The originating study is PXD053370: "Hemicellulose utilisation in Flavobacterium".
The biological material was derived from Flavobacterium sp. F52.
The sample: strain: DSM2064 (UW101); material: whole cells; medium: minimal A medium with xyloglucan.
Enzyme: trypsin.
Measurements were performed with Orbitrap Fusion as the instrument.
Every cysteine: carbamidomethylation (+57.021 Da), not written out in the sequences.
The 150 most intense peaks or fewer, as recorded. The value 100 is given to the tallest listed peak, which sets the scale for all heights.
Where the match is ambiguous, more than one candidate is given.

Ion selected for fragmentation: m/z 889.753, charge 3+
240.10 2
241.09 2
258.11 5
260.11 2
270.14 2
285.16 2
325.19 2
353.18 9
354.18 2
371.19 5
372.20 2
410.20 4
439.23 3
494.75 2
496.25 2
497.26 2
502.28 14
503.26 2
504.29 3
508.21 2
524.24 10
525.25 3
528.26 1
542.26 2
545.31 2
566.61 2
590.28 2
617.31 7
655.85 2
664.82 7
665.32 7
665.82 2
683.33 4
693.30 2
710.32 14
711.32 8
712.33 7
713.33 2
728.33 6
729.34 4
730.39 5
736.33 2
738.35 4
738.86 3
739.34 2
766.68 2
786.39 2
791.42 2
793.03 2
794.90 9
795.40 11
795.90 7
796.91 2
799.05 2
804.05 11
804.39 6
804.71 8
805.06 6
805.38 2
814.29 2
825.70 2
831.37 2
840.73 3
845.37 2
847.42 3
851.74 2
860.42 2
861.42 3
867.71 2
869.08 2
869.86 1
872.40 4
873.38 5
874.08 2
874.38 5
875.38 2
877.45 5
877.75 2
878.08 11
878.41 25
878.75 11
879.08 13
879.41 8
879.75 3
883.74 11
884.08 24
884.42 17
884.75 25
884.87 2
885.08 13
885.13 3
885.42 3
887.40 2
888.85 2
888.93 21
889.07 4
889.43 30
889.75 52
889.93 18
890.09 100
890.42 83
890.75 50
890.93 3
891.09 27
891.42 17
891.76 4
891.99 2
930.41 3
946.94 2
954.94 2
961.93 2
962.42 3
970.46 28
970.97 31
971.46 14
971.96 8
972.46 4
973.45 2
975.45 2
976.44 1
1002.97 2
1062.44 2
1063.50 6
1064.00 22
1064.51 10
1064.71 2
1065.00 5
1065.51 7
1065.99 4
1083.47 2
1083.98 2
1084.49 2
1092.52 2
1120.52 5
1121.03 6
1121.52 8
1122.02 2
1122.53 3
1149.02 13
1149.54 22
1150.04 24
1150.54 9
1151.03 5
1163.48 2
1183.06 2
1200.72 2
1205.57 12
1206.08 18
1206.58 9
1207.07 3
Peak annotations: 502.28 y4, 617.31 y5, 730.39 y6, 877.45 y7, 439.23 y7^2+, 503.26 y8^2+, 664.82 y11^2+, 738.35 y12^2+, 794.90 y13^2+, 860.42 y14^2+, 970.46 y16^2+, 1063.50 y17^2+, 1120.52 y18^2+, 1149.02 y19^2+, 1205.57 y20^2+, 804.05 y20^3+, 258.11 b2, 371.19 b3, 542.26 b5, 728.33 b6, 494.75 y8-NH3^2+, 786.39 y13-NH3^2+, 240.10 b2-H2O, 353.18 b3-H2O, 410.20 b4-H2O, 524.24 b5-H2O, 710.32 b6-H2O, 873.38 b7-H2O, 930.41 b8-H2O, 1062.44 b9-NH3, 887.40 b15-NH3^2+, 883.74 precursor-H2O^3+, 884.08 precursor-NH3^3+, 889.75 precursor^3+, 285.16 int. LGN, 354.18 b3-H2O isotope, 525.25 b5-H2O isotope, 711.32 b6-H2O isotope, 738.86 y12^2+ isotope, 795.40 y13^2+ isotope, 795.90 y13^2+ 2nd isotope, 804.39 y20^3+ isotope, 884.42 precursor-NH3^3+ isotope, 884.75 precursor-NH3^3+ 2nd isotope, 885.08 precursor-NH3^3+ 3rd isotope, 890.09 precursor^3+ isotope, 890.42 precursor^3+ 2nd isotope, 890.75 precursor^3+ 3rd isotope, 970.97 y16^2+ isotope, 971.46 y16^2+ 2nd isotope, 971.96 y16^2+ 3rd isotope, 1121.03 y18^2+ isotope, 1121.52 y18^2+ 2nd isotope, 1122.02 y18^2+ 3rd isotope, 1206.08 y20^2+ isotope, 1206.58 y20^2+ 2nd isotope, 1207.07 y20^2+ 3rd isotope
Hits: {"EQLGNWYGMLFHEGQFLDPVMR": "near certain"}
PTMs: none; Explained intensity: 60%